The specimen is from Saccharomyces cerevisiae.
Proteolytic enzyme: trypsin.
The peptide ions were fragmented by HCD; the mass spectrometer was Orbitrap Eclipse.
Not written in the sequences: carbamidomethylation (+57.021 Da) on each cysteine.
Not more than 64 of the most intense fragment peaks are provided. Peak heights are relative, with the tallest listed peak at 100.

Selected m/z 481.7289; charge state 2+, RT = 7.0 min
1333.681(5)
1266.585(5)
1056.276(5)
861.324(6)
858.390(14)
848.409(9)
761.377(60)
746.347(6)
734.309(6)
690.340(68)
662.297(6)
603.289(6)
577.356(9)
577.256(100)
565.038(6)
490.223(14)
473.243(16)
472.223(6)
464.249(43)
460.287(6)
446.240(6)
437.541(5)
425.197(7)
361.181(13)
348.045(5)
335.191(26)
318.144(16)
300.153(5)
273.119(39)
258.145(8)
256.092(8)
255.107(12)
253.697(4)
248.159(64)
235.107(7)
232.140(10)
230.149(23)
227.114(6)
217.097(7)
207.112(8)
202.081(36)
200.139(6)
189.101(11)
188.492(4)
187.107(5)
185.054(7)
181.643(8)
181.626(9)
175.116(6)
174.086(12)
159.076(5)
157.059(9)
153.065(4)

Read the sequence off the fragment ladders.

At charge 2+, a precursor m/z of 481.7289 gives a neutral mass of 961.443 Da.

y series | from C-terminus | start H2O + H+ (19.018):
y1 175.116: +156.098 = R
y2 232.140: +57.024 = G
y3 361.181: +129.041 = E
y4 490.223: +129.042 = E
y5 577.256: +87.033 = S
y6 690.340: +113.084 = L/I
y7 761.377: +71.037 = A
y8 848.409: +87.032 = S
Gap from the last y ion to MH+: 114.04 = N

The b series goes from the N-terminus, and its starting value is a proton (1.007):
b2 202.081: +201.074 = a gap that may be N + S (this step gives no order)
b3 273.119: +71.038 = A

Assigned peptide NSAISEEGR, theoretical mass 961.446 Da. The masses do not tell L from I, so that choice is not read from the ladders.

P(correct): 0.99
Assigned peaks: 577.256 y5; 690.340 y6; 761.377 y7; 273.119 b3; 202.081 b2; 490.223 y4; 361.181 y3; 174.086 a2; 255.107 b3-H2O; 232.140 y2; 848.409 y8; 256.092 b3-NH3; 185.054 b2-NH3; 175.116 y1; 159.076 int(SA)